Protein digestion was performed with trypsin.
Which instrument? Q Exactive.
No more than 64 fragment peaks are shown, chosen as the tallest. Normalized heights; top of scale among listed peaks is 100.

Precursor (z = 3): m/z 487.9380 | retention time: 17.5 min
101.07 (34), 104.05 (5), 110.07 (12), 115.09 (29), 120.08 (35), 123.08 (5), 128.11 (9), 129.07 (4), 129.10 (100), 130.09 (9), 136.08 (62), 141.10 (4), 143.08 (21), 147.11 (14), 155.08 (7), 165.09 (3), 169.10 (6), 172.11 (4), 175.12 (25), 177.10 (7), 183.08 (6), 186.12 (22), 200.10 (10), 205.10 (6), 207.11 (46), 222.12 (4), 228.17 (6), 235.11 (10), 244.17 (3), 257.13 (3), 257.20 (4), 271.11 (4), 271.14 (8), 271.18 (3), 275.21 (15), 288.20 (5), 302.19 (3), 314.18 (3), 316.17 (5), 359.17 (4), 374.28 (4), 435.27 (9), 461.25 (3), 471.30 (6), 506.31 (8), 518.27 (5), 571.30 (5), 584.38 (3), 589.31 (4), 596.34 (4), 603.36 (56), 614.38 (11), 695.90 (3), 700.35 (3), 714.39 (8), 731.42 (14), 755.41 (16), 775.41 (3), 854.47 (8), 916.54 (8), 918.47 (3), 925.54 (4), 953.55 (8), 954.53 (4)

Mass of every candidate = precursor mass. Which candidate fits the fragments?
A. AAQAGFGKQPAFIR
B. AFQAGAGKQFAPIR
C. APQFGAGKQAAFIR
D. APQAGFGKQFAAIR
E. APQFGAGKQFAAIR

Answer: A
Matching b and y ions: 11 for A, 6 for B, 5 for C, 3 for D and 3 for E.

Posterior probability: 99%
Matched peaks:
y1 175.12
y2 288.20
y3 435.27
y4 506.31
y5 603.36
y5^2 302.19
y6 731.42
y8 916.54
y11^2 596.34
b2 143.08
b3 271.14
y2-17 271.18
y6-17 714.39
a2 115.09
int(GKQ) 314.18
int(PAF) 316.17
imm Q 101.07
imm F 120.08